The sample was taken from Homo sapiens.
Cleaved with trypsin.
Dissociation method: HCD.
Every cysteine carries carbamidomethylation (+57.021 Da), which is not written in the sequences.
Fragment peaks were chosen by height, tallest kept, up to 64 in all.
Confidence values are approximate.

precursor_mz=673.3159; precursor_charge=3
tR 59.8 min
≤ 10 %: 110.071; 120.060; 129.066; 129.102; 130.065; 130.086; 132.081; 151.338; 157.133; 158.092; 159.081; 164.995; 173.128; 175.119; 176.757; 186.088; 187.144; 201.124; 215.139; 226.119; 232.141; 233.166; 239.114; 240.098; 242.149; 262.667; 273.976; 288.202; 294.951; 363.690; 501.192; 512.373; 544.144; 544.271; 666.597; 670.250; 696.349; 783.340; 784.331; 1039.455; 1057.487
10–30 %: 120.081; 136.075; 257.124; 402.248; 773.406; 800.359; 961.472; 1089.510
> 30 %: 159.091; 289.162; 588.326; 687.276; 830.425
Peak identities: {"175.119": "y1 +R", "232.141": "y2 +G", "289.162": "y3 +G", "402.248": "y4 +L", "588.326": "y5 +W", "773.406": "y7 +GQ", "830.425": "y8 +G", "961.472": "y9 +M", "687.276": "b6", "800.359": "b7 +I", "158.092": "y1-NH3", "670.250": "b6-NH3", "783.340": "b7-NH3", "1039.455": "b9-NH3", "186.088": "int NA", "242.149": "int IQ", "257.124": "int QQ", "159.091": "imm. W"}
Candidate peptides:
- WDAENAIQQMGGQWLGGR picked at isotope +1: 90%
Chemical formula: C87H129N27O27S | Taxon: Homo sapiens | Measured neutral mass: 2016.926 Da (M+1 peak)